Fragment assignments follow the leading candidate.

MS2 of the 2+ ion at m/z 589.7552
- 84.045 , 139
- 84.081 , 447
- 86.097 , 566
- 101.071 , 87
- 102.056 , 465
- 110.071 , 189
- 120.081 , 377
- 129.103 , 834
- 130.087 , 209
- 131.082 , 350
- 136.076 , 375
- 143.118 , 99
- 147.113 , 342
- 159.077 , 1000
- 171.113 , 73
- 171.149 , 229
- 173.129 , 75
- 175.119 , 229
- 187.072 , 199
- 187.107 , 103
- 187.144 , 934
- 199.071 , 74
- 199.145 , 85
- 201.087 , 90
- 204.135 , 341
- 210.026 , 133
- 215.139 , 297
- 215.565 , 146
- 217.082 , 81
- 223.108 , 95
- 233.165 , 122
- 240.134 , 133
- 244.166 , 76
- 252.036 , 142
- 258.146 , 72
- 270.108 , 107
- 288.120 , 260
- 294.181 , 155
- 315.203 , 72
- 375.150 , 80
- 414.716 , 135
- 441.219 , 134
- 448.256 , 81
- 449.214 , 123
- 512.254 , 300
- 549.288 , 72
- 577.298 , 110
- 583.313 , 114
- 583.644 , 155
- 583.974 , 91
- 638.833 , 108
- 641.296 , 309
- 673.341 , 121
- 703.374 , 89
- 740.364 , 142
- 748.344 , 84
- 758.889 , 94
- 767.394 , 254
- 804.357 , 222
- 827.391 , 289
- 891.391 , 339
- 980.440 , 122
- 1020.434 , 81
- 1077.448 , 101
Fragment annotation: 147.113 (y1) | 294.181 (y2) | 441.219 (y3) | 512.254 (y4) | 641.296 (y5) | 804.357 (y6) | 891.391 (y7) | 1020.434 (y8) | 1077.448 (y9) | 159.077 (b2) | 288.120 (b3) | 375.150 (b4) | 129.103 (y1-H2O) | 130.087 (y1-NH3) | 448.256 (y4-CH4SO) | 577.298 (y5-CH4SO) | 740.364 (y6-CH4SO) | 827.391 (y7-CH4SO) | 270.108 (b3-H2O) | 131.082 (a2) | 84.045 (E-H2O immonium) | 84.081 (K-NH3 immonium) | 102.056 (E immonium) | 120.081 (F immonium) | 136.076 (Y immonium)
Suggested sequence: TGESYEAM(ox)FK - very strong, 99%
Chemical formula: C51H75N11O19S
Share of listed intensity explained: 53%
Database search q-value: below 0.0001
Protein match: NAD(P)-binding domain-containing protein (Esi_0444_0006, D7G1A3)
Protein positions: 294-303
Order not fixed by the main ion series: none

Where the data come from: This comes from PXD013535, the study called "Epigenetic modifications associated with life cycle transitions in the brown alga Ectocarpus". Species: Ectocarpus siliculosus. Experimental condition: strain: Ec32; material: histones from isolated nuclei; extract: acid-extracted histones, SDS-PAGE gel band, protease digest. Proteolysis: trypsin. Spectra were acquired by HCD fragmentation; the instrument was Q Exactive HF-X.